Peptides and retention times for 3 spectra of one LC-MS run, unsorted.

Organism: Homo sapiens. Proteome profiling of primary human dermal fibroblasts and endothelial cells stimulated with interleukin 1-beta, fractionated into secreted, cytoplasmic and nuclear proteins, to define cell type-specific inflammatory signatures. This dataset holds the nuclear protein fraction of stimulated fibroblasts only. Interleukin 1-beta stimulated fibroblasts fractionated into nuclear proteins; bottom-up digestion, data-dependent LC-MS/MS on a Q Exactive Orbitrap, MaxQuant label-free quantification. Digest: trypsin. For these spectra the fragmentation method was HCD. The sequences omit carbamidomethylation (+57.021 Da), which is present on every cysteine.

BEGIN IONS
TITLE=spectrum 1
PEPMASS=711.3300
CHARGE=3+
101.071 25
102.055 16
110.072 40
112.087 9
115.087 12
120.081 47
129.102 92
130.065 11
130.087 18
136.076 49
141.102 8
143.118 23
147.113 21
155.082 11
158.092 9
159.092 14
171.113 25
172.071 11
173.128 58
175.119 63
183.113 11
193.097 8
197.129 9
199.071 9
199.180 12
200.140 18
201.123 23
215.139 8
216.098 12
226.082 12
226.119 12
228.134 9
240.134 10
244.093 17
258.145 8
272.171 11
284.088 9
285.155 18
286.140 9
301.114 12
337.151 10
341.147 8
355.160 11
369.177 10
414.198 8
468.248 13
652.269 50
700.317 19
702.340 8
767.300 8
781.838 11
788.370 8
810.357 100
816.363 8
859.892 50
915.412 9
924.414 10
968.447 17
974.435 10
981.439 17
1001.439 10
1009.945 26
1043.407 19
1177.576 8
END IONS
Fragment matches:
- y1 +R, 175.119
- y5, 652.269
- y6 +D, 767.300
- y8 +FE, 1043.407
- y11^2 +SIR, 700.317
- y13^2 +GY, 810.357
- y14^2 +V, 859.892
- y15^2 +E, 924.414
- y16^2 +N, 981.439
- y17^2 +G, 1009.945
- b2 +LG, 171.113
- b3 +N, 285.155
- b4 +E, 414.198
- y1-NH3, 158.092
- y15-H2O^2, 915.412
- y17-NH3^2, 1001.439
- a2, 143.118
- int GN, 172.071
- int SI-CO, 173.128
- int SI-H2O, 183.113
- int SI, 201.123
- int NE-CO, 216.098
- int NE-H2O, 226.082
- int NE, 244.093
- int EVG, 286.140
- int GNE, 301.114
- imm(E), 102.055
- imm(R-NH3), 112.087
- imm(F), 120.081
- imm(Y), 136.076
Interpretation: LGNEVGYSIRFEDCTSER
Confidence in the match: firm, 99%
Elution time: 93.7 minutes

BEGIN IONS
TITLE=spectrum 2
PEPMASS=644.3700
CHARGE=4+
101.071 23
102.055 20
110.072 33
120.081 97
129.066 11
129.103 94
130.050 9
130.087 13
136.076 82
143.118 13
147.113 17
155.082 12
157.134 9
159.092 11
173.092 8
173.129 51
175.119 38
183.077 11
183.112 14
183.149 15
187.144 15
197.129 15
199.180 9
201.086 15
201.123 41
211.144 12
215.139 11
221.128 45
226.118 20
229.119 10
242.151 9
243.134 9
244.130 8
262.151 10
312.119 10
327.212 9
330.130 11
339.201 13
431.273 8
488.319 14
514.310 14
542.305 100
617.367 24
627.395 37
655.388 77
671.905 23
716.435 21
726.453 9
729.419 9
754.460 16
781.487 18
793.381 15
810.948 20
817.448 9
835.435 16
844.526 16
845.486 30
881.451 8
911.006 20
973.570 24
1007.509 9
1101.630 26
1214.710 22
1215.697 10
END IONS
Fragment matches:
- y1 +R, 175.119
- y2 +S, 262.151
- y4 +LL, 488.319
- y5 +E, 617.367
- y6 +V, 716.435
- y7 +K, 844.526
- y8 +E, 973.570
- y9 +Q, 1101.630
- y10 +L, 1214.710
- y11^2 +K, 671.905
- y12^2 +D, 729.419
- y13^2 +Y, 810.948
- y15^2 +TV, 911.006
- b3 +RAV, 327.212
- b5 +SQ, 542.305
- b6 +I, 655.388
- b7 +V, 754.460
- a5, 514.310
- a6, 627.395
- imm(Q), 101.071
- imm(E), 102.055
- imm(Y), 136.076
Interpretation: RAVSQIVTVYDKLQEKVELLSR
Confidence in the match: firm, 99%
Elution time: 164.0 minutes

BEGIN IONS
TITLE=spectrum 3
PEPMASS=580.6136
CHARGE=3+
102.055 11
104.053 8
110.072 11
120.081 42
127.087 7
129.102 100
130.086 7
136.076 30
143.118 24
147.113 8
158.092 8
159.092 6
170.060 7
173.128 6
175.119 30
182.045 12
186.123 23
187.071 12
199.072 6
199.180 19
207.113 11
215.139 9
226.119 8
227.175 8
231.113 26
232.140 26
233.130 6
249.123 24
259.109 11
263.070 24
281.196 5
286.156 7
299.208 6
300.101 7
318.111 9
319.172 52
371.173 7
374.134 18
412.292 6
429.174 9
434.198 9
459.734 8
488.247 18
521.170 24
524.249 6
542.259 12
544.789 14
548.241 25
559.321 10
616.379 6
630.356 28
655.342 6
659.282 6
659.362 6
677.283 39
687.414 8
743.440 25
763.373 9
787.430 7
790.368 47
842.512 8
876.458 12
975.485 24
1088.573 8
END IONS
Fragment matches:
- y1 +R, 175.119
- y3 +GS, 319.172
- y4 +D, 434.198
- y5 +N, 548.241
- y6 +E, 677.283
- y7 +L, 790.368
- y8^2 +K, 459.734
- y9 +G, 975.485
- y9^2, 488.247
- y10 +L, 1088.573
- y10^2, 544.789
- y1-NH3, 158.092
- b2-H2O, 259.109
- b3-H2O, 374.134
- b4-H2O, 521.170
- a1, 102.055
- a2, 249.123
- int GK, 186.123
- int IL-CO, 199.180
- int IL, 227.175
- int DM[Oxidation], 263.070
- int LGK, 299.208
- int ILGK, 412.292
- imm(M), 104.053
- imm(F), 120.081
Interpretation: EFDM[Oxidation]ILGKLENDGSR
Confidence in the match: firm, 99%
Elution time: 129.1 minutes